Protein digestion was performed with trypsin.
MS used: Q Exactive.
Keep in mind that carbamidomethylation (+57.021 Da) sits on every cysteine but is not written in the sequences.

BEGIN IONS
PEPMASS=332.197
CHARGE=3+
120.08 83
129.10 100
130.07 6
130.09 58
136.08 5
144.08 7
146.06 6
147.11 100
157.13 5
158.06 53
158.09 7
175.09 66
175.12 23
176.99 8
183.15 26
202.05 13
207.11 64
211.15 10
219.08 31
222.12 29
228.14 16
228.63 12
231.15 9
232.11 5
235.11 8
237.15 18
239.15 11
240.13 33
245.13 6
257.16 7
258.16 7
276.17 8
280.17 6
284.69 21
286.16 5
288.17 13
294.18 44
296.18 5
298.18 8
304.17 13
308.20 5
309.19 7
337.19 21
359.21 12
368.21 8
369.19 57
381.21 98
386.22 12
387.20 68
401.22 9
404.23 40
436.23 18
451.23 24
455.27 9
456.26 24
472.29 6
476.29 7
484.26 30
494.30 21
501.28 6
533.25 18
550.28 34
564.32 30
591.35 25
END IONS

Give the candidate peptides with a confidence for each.
1. QKFPLSFK: 0.99

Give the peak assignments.
147.11 → y1
294.18 → y2
381.21 → y3
494.30 → y4
591.35 → y5
296.18 → y5²⁺
257.16 → b2
404.23 → b3
501.28 → b4
129.10 → y1-H2O
130.09 → y1-NH3
276.17 → y2-H2O
476.29 → y4-H2O
239.15 → b2-H2O
240.13 → b2-NH3
386.22 → b3-H2O
387.20 → b3-NH3
484.26 → b4-NH3
183.15 → PL-CO internal
207.11 → SF-CO internal
211.15 → PL internal
235.11 → SF internal
245.13 → FP internal
280.17 → PLS-H2O internal
298.18 → PLS internal
120.08 → immonium F

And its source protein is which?
Acetolactate synthase, chloroplastic (ALS, P17597), residues 449 to 456 (not unique: other genes encoding it, 3).